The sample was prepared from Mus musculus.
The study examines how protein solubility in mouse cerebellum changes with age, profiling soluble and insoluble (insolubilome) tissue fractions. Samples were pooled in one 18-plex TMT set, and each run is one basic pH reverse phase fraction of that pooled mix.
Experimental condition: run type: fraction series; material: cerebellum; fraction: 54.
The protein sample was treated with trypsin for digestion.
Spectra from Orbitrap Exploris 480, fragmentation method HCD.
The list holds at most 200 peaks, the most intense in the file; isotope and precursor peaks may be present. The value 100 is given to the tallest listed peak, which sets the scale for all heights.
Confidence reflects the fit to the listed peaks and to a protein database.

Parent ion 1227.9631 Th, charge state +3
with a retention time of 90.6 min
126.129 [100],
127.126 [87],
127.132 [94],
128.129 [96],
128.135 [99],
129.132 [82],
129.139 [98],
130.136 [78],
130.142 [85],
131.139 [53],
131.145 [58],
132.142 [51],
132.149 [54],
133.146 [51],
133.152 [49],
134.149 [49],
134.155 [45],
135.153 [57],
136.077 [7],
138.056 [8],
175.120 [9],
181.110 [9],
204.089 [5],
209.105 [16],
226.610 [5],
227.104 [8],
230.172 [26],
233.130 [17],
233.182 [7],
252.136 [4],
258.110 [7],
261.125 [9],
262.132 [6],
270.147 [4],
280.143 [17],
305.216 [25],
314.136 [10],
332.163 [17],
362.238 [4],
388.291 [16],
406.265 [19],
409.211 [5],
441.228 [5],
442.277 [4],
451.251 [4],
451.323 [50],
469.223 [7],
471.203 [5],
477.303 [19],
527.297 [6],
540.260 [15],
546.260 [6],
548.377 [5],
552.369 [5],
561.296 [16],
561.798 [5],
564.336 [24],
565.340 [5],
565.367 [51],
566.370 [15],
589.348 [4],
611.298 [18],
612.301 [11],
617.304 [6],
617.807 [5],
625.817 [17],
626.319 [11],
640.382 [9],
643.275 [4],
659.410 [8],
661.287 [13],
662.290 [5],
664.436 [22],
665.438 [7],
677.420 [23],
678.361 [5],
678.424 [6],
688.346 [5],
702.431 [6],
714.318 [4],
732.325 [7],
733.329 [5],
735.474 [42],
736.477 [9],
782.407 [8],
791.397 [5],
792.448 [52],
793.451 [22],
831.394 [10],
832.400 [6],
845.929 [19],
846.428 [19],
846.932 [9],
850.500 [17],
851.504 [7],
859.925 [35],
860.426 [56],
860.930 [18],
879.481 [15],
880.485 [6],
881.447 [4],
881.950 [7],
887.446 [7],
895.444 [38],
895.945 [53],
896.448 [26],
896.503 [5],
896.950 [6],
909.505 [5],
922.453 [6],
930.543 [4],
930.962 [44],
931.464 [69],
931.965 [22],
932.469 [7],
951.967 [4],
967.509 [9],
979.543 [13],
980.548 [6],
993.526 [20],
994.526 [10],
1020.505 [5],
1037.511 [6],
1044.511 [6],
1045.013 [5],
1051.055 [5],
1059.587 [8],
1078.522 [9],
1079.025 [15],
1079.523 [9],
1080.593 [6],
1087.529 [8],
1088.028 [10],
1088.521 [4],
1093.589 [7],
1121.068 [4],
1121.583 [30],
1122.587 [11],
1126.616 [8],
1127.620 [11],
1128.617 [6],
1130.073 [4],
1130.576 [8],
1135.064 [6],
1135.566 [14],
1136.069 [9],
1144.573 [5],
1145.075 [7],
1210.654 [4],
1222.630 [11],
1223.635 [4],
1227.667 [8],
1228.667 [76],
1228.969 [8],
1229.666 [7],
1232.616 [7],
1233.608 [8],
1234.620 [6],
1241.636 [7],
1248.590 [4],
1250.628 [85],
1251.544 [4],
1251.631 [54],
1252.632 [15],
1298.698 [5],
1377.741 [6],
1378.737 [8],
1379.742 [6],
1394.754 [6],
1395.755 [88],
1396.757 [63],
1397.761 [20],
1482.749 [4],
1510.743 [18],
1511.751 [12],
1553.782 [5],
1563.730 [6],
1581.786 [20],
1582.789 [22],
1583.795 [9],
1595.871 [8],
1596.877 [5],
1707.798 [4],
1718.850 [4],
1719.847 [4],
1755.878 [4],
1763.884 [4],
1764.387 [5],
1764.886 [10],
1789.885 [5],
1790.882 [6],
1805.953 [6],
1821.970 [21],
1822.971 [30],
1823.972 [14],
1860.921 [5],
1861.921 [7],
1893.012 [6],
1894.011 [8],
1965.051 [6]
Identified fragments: 451.32 y1, 565.37 y2, 664.44 y3, 735.47 y4, 850.50 y5, 979.54 y6, 1126.62 y7, 1298.70 y9, 1395.76 y10, 1595.87 y12, 1821.97 y14, 1893.01 y15, 1051.06 y17^2+, 406.27 b1, 477.30 b2, 564.34 b3, 677.42 b4, 792.45 b5, 879.48 b6, 993.53 b7, 1121.58 b8, 1250.63 b9, 1510.74 b11, 1581.79 b12, 1718.85 b13, 859.93 b13^2+, 1789.89 b14, 895.44 b14^2+, 1860.92 b15, 930.96 b15^2+, 1087.53 b18^2+, 1377.74 y10-H2O, 1378.74 y10-NH3, 659.41 b4-H2O, 1232.62 b9-H2O, 1233.61 b9-NH3, 922.45 b15-NH3^2+, 1078.52 b18-H2O^2+, 1135.06 b19-H2O^2+, 1135.57 b19-NH3^2+, 1093.59 a8, 1222.63 a9, 1482.75 a11, 1553.78 a12, 181.11 int. AH-CO, 209.11 int. AH, 227.10 int. EP, 233.13 int. PY-CO, 252.14 int. PAT-H2O, 258.11 int. QE, 261.13 int. PY, 270.15 int. PAT, 280.14 int. AHA, 314.14 int. PES, 332.16 int. PYA, 469.22 int. PYAH, 540.26 int. PYAHA, 546.26 int. PATFE, 611.30 int. PYAHAA, 661.29 int. PATFED, 136.08 Imm-Y, 305.22 tag ion, 126.13 reporter, 127.13 reporter, 127.13 reporter, 128.13 reporter, 128.14 reporter, 129.13 reporter, 129.14 reporter, 130.14 reporter, 130.14 reporter, 131.14 reporter, 131.15 reporter, 132.14 reporter, 132.15 reporter, 133.15 reporter, 133.15 reporter, 134.15 reporter, 134.16 reporter, 135.15 reporter, 565.34 b3 isotope, 566.37 y2 isotope, 612.30 int. PYAHAA isotope, 662.29 int. PATFED isotope, 665.44 y3 isotope, 678.42 b4 isotope, 736.48 y4 isotope, 793.45 b5 isotope, 851.50 y5 isotope, 860.43 b13^2+ isotope, 860.93 b13^2+ 2nd isotope, 880.49 b6 isotope, 895.95 b14^2+ isotope, 896.45 b14^2+ 2nd isotope, 896.95 b14^2+ 3rd isotope, 931.46 b15^2+ isotope, 931.97 b15^2+ 2nd isotope, 932.47 b15^2+ 3rd isotope, 980.55 y6 isotope, 994.53 b7 isotope, 1079.03 b18-H2O^2+ isotope, 1079.52 b18-H2O^2+ 2nd isotope, 1088.03 b18^2+ isotope, 1088.52 b18^2+ 2nd isotope, 1122.59 b8 isotope, 1127.62 y7 isotope, 1128.62 y7 2nd isotope, 1136.07 b19-NH3^2+ isotope, 1223.64 a9 isotope, 1234.62 b9-NH3 isotope, 1251.63 b9 isotope, 1252.63 b9 2nd isotope, 1379.74 y10-NH3 isotope, 1396.76 y10 isotope, 1397.76 y10 2nd isotope, 1511.75 b11 isotope, 1582.79 b12 isotope, 1583.80 b12 2nd isotope, 1596.88 y12 isotope, 1719.85 b13 isotope, 1790.88 b14 isotope, 1822.97 y14 isotope, 1823.97 y14 2nd isotope, 1861.92 b15 isotope, 1894.01 y15 isotope
Match: [TMTpro]-TASIDSNQEPYAHAAPESIPATFEDAVNK[TMTpro]
Estimated confidence: 99%
PTMs: a TMTpro tag on the N-terminus and a TMTpro tag on K29 | Theoretical neutral mass: 3680.8455 Da | Precursor mass error: +6.0 ppm | Intensity explained: 84% | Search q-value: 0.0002 | From protein: NAD-dependent malic enzyme, mitochondrial (Me2, Q99KE1) | Protein's organism: Mus musculus | Observed mass: 3680.867 Da | Residues the ladder does not order: P10-Y11, P16-E17, A21-T22